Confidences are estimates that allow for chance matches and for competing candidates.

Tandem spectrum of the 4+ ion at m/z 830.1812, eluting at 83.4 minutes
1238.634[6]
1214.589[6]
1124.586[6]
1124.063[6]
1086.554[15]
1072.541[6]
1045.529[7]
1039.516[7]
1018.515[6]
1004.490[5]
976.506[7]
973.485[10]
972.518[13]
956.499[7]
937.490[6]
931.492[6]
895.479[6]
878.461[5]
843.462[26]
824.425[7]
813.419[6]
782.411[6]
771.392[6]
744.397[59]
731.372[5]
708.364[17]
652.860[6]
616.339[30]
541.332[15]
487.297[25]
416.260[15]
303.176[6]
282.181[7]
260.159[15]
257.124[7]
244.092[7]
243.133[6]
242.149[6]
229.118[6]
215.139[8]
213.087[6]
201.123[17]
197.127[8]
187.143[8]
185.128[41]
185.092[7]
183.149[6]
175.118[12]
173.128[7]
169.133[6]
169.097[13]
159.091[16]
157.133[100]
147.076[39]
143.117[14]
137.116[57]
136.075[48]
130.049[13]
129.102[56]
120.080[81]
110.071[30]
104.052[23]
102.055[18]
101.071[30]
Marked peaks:
175.118 y1
303.176 y2
416.260 y3
487.297 y4
616.339 y5
744.397 y6
843.462 y7
1086.554 y9
185.128 b2
157.133 a2
101.071 Q immonium
102.055 E immonium
104.052 M immonium
Shortlist: {"AIESMEQQLSELKKTLSSVQNEVQEALQR isolated at M+1": "highly likely, 90%"}
Elemental formula: C139H238N40O51S; Calculated mass: 3315.6980 Da; Share of listed intensity explained: 37%; Cleavages seen: 9 of 28; Protein match: Nucleoprotein TPR (TPR, P12270); Residues: 1025-1053; Taxon: Homo sapiens; Order not fixed by the main ion series: A1-I2, E3-Q20, N21-E22

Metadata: Sample: Homo sapiens. The sample: material: cell lysate; method: SILAC, Q Exactive; silac pair: MCF-10A vs MCF-7. Proteins were subjected to digestion with trypsin. The fragmentation method was HCD.